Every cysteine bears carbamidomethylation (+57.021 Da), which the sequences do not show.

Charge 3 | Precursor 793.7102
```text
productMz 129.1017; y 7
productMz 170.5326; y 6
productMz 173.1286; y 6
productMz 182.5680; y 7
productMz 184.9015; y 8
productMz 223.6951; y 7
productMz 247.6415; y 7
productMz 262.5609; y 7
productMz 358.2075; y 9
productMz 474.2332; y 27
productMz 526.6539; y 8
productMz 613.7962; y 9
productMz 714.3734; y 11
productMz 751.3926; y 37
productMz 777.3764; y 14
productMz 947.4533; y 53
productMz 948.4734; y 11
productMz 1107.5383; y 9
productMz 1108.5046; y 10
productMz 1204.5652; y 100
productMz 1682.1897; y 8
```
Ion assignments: y10+ at 1107.5383, y11+ at 1204.5652, b8+ at 947.4533, b8++ at 474.2332, y1-H2O+ at 129.1017, b20-NH3++ at 1108.5046
Putative IDs:
- KFTVENNNPMPNDSLEDSLSK (weak)
Measured neutral mass: 2378.109 Da

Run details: Organisms in this study: Spodoptera frugiperda and Trichoplusia ni. Recorded for this sample: strain: High Five; material: cells; extract: tryptic peptides, high pH reversed-phase prefractionated; method: MaxQuant Andromeda peak list, HCD FTMS. The digest was prepared with trypsin. Note that fragments of known charge are reported as if singly charged.